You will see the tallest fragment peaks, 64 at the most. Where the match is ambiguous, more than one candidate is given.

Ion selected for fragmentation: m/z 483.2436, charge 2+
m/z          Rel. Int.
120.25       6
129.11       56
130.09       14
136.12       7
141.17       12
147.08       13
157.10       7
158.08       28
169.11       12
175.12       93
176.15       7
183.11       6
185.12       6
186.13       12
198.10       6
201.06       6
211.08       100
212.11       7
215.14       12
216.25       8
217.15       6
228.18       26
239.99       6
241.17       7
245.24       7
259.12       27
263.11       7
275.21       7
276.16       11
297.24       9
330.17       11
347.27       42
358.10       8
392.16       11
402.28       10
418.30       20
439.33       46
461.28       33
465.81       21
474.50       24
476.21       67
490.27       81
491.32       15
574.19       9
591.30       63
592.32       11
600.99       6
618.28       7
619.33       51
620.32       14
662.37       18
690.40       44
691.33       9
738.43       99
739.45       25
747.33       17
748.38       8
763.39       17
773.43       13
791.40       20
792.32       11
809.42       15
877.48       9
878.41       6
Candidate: ARFDEATR
Chance of being right: 0.99
PTMs: none; Elemental formula: C40H64N14O14; Calculated mass: 964.4726 Da; Share of listed intensity explained: 66%; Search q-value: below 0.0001; Source protein: Acyl-CoA dehydrogenase (MSMEG_0531, A0QPV4); Species: Mycolicibacterium smegmatis; Precursor neutral mass: 964.473 Da
Peak identities:
- b2-17, 211.08
- y6, 738.43
- y1, 175.12
- b4, 490.27
- y4, 476.21
- y5, 591.30
- b5, 619.33
- b6, 690.40
- y3 or a3, 347.27
- y1-17, 158.08
- b2, 228.18
- y6 13C, 739.45
- parent-18^2, 474.50
- b7, 791.40
- a6, 662.37
- a7, 763.39
- b4 13C, 491.32
- b5 13C, 620.32
- b7-18, 773.43
- y2, 276.16
- y3-17, 330.17
- b7 13C, 792.32
- y5 13C, 592.32
- y7-17, 877.48
- b6 13C, 691.33
- y1-18, 157.10
- y7-17 13C, 878.41
- imm F, 120.25

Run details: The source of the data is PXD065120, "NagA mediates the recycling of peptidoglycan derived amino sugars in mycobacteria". Sample from Mycolicibacterium smegmatis. Enzyme: trypsin. The spectra were recorded on Orbitrap Fusion. Low-resolution MS/MS; allow 0.5 m/z on fragment masses.